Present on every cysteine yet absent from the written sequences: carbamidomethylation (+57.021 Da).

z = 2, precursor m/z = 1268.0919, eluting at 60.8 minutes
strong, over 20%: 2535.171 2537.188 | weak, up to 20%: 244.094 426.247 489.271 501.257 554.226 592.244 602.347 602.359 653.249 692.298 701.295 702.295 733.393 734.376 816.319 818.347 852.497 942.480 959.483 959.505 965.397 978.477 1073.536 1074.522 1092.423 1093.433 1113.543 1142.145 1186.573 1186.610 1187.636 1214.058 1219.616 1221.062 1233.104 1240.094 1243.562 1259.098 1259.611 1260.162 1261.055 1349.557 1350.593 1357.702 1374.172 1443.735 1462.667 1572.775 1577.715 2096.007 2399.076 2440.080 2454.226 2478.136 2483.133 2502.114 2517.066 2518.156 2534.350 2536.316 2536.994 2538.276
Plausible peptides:
* FYENFDFESGIINPEMLNEVK | very strong, 99%
Elemental formula: C116H167N25O37S | Theoretical neutral mass: 2534.1675 Da | Mass error: +0.7 ppm | Bonds covered: 12 of 20 | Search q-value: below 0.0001
Labelled peaks: parent = 2535.171, y(9) = 1073.536, y(10) = 1186.610, y(8) = 959.483, b(11) = 1349.557, b(6) = 816.319, b(8) 13C = 1093.433, b(12) = 1462.667, y(18) = 2096.007, b(8) = 1092.423, y(6) = 733.393, y(13) = 1443.735, b(4) = 554.226, y(5) = 602.347, y(14) = 1572.775, y(4) = 489.271, b(5) = 701.295, parent-H2O²⁺ = 1259.098

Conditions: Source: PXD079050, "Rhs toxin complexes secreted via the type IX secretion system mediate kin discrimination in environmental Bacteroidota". The sample was obtained from Chryseobacterium nematophagum. Recorded for this sample: material: culture supernatant (secreted proteins); time: overnight culture; extract: TCA precipitation. Enzyme: trypsin. Mass spectrometer used: timsTOF HT.